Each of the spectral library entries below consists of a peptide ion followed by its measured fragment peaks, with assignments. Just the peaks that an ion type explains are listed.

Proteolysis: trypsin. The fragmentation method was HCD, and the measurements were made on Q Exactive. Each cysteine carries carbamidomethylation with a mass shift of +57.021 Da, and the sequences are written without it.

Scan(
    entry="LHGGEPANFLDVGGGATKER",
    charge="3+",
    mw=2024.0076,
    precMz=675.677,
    mz=[175.1191, 223.1554, 251.1503, 283.1389, 296.1472, 359.6964, 376.1864, 388.2063, 388.6880, 437.7411, 462.2217, 494.2365, 533.3061, 658.3211, 661.3633, 662.3273, 718.3848, 758.3756, 766.3976, 775.4061, 874.4760, 887.9443, 923.4388, 989.5009, 1102.5851, 1151.5475, 1249.6511],
    RelativeIntensity=[101, 87, 339, 85, 65, 59, 66, 185, 111, 124, 131, 240, 68, 98, 83, 162, 254, 78, 147, 1000, 407, 101, 311, 724, 245, 187, 76],
    annotation=["y1", "a2", "b2", "int. PAN", "b6++", "y7++", "int. FLD", "y8++", "b8++", "y9++", "b9++", "b5", "y4", "int. PANFLD", "y6", "b7", "y7", "y8-NH3", "y15++", "y8", "y9", "y18++", "b9", "y10", "y11", "b11", "y12"]
)
Confidence: 99%

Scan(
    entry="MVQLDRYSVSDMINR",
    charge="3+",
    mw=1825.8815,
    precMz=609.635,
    mz=[136.0760, 175.1196, 203.1215, 231.1161, 533.2866, 620.8096, 648.3151, 678.3242, 734.8652, 789.8937, 790.3880, 798.8951, 834.4227, 848.4296, 921.4418, 1084.5114],
    RelativeIntensity=[329, 180, 705, 125, 326, 204, 152, 148, 359, 181, 343, 1000, 81, 311, 78, 74],
    annotation=["Y immonium", "y1", "a2", "b2", "y4", "y10++", "y5", "y11++", "y12++", "y13-H2O++", "y13-NH3++", "y13++", "y7", "y14++", "y8", "y9"]
)
Confidence: 99%

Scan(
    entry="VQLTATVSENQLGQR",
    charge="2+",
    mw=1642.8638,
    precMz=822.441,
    mz=[175.1199, 211.1088, 228.1342, 341.2201, 360.1991, 715.3865, 931.4626, 1030.5310, 1131.5798, 1202.6171, 1303.6648, 1416.7618],
    RelativeIntensity=[225, 132, 1000, 106, 115, 230, 887, 374, 707, 538, 770, 460],
    annotation=["y1", "b2-NH3", "b2", "b3", "y3", "y6", "y8", "y9", "y10", "y11", "y12", "y13"]
)
Confidence: 99%

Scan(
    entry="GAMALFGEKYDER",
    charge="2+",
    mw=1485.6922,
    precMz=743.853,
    mz=[104.0535, 175.1194, 260.1067, 304.1617, 331.1420, 522.2432, 710.3445, 896.4160, 1043.4824, 1156.5620, 1183.5505, 1227.6052, 1228.6011],
    RelativeIntensity=[383, 292, 447, 971, 433, 101, 85, 836, 1000, 361, 94, 85, 86],
    annotation=["M immonium", "y1", "b3", "y2", "b4", "y8++", "y5", "y7", "y8", "y9", "b11", "y10", "y10 isotope"]
)
Confidence: 99%